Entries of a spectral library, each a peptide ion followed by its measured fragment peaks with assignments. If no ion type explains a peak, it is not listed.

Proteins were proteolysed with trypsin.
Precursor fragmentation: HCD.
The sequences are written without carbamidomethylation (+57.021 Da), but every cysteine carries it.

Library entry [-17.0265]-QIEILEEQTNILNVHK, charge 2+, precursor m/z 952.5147
(197.128, 19) [a2];
(199.180, 13) [internal-IL-28];
(225.124, 13) [b2];
(227.178, 13) [internal-IL];
(243.134, 31) [internal-IE];
(284.173, 22) [y2];
(354.168, 87) [b3];
(439.253, 52) [a4];
(467.252, 100) [b4];
(497.283, 26) [y4];
(580.335, 37) [b5];
(610.370, 25) [y5];
(837.500, 20) [y7];
(938.542, 40) [y8];
(1049.564, 27) [y9-17];
(1066.595, 31) [y9];
(1195.639, 31) [y10];
(1306.683, 14) [y11-18];
(1324.682, 67) [y11];
(1437.773, 37) [y12]
Confidence: 99%

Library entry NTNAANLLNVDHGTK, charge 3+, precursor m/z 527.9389
(188.103, 40) [a2];
(216.098, 41) [b2];
(257.125, 18) [internal-NAA];
(305.185, 18) [y3];
(383.164, 11) [b4-18];
(442.242, 55) [y4];
(557.270, 34) [y5];
(586.257, 14) [b6];
(656.331, 24) [y6];
(681.331, 17) [b7-18];
(752.371, 21) [y7-18];
(753.362, 20) [y7-17];
(770.380, 100) [y7];
(866.453, 13) [y8-17];
(883.469, 55) [y8];
(996.542, 14) [y9];
(1110.588, 19) [y10];
(1181.617, 12) [y11]
Confidence: 99%

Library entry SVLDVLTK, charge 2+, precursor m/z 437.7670
(129.103, 5) [y1-18];
(130.087, 2) [y1-17];
(147.113, 6) [y1];
(159.113, 100) [a2];
(187.108, 21) [b2];
(201.124, 1) [internal-LD-28];
(215.103, 1) [internal-DV];
(215.140, 2) [internal-LT];
(229.119, 3) [internal-LD];
(230.150, 3) [y2-18];
(248.161, 14) [y2];
(300.192, 3) [b3];
(328.187, 12) [internal-VLD];
(361.245, 7) [y3];
(441.272, 2) [internal-LDVL];
(460.311, 9) [y4];
(575.341, 12) [y5];
(670.413, 2) [y6-18];
(688.426, 37) [y6]
Confidence: 99%

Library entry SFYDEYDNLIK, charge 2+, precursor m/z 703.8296
(147.113, 12) [y1];
(207.113, 100) [a2];
(235.108, 17) [b2];
(260.197, 6) [y2];
(343.162, 4) [internal-DNL];
(373.282, 3) [y3];
(393.139, 3) [internal-YDN];
(408.141, 6) [internal-YDE];
(487.323, 7) [y4];
(506.229, 3) [internal-YDNL];
(602.352, 5) [y5];
(765.416, 10) [y6];
(894.456, 11) [y7];
(1009.485, 26) [y8];
(1172.550, 26) [y9]
Confidence: 99%